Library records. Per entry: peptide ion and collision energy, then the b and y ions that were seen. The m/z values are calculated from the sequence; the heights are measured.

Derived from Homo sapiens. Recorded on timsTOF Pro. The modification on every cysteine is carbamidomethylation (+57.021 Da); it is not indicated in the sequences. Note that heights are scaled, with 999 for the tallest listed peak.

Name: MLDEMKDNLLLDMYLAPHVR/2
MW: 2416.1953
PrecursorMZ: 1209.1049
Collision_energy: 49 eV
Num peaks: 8
489.201 867 b4
508.299 999 y4
579.336 588 y5
620.242 558 b5
692.420 793 y6
748.337 382 b6
986.524 309 y8
1101.551 367 y9

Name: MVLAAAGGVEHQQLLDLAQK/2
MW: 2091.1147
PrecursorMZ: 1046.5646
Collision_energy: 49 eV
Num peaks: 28
231.116 470 b2
275.171 562 y2
344.200 294 b3
346.208 680 y3
415.237 571 b4
459.293 756 y4
486.274 999 b5
557.312 537 b6
574.320 772 y5
614.333 369 b7
671.354 806 b8
687.404 873 y6
770.423 898 b9
800.488 218 y7
899.466 168 b10
928.546 193 y8
1036.524 92 b11
1056.605 386 y9
1164.583 118 b12
1193.664 344 y10
1292.642 101 b13
1322.706 285 y11
1478.796 495 y13
1518.810 487 b15
1535.818 101 y14
1606.855 84 y15
1633.837 327 b16
1677.892 109 y16

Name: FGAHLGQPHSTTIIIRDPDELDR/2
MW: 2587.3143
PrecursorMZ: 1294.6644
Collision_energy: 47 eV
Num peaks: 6
403.230 836 y3
532.273 999 y4
647.299 204 y5
744.352 571 y6
1032.501 673 b10
1241.648 408 y10

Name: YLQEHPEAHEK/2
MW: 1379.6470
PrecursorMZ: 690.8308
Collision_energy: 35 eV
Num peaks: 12
405.213 544 b3
413.214 873 y3
484.251 519 y4
534.256 519 b4
671.315 544 b5
710.347 999 y6
847.406 696 y7
897.410 266 b7
968.447 531 b8
976.448 278 y8
1104.507 126 y9
1105.506 417 b9

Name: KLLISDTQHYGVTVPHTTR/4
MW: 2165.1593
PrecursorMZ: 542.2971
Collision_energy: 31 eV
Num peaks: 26
257.640 186 y4(2+)
306.167 653 y5(2+)
355.270 201 b3
377.214 306 y3
468.354 146 b4
514.273 387 y4
518.793 517 b9(2+)
555.386 105 b5
600.325 377 b10(2+)
611.326 999 y5
628.835 346 b11(2+)
634.331 201 y11(2+)
670.413 141 b6
678.370 261 b12(2+)
698.360 231 y12(2+)
710.394 130 y6
771.461 371 b7
778.428 286 b14(2+)
806.397 261 y14(2+)
811.442 186 y7
849.913 261 y15(2+)
899.520 50 b8
906.455 206 y16(2+)
967.532 221 y9
1130.595 301 y10
1267.654 50 y11

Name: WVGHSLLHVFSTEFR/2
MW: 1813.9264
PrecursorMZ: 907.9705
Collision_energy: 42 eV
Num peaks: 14
322.187 999 y2
480.235 567 b4
567.267 432 b5
639.310 270 y5
680.352 450 b6
786.378 369 y6
793.436 117 b7
885.446 414 y7
930.494 315 b8
1022.505 261 y8
1029.563 225 b9
1135.589 477 y9
1335.706 90 y11
1493.754 216 b13

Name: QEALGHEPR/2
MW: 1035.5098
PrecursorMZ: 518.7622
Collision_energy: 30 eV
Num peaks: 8
272.172 344 y2
329.146 412 b3
401.214 451 y3
442.230 141 b4
538.273 625 y4
595.295 999 y5
779.416 364 y7
908.458 170 y8

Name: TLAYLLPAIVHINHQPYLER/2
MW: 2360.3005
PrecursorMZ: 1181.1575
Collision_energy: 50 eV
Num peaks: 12
286.176 452 b3
304.162 794 y2
417.246 438 y3
449.239 999 b4
562.324 862 b5
675.408 178 b6
677.362 493 y5
843.497 944 b8
956.582 356 b9
1056.522 150 y8
1169.606 643 y9
1306.665 588 y10

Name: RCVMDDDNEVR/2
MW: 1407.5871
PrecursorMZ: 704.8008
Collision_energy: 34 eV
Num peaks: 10
274.187 716 y2
517.273 500 y4
632.300 450 y5
662.275 200 b5
747.327 599 y6
777.302 450 b6
862.354 549 y7
892.329 999 b7
1092.463 833 y9
1135.414 383 b9

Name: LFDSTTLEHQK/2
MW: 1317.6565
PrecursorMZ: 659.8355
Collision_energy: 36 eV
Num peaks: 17
261.160 96 b2
275.171 205 y2
376.187 527 b3
412.230 999 y3
463.219 190 b4
541.273 455 y4
564.266 104 b5
654.357 440 y5
665.314 121 b6
755.405 559 y6
856.452 386 y7
907.441 40 b8
943.484 512 y8
1044.500 193 b9
1058.511 781 y9
1172.558 77 b10
1205.580 148 y10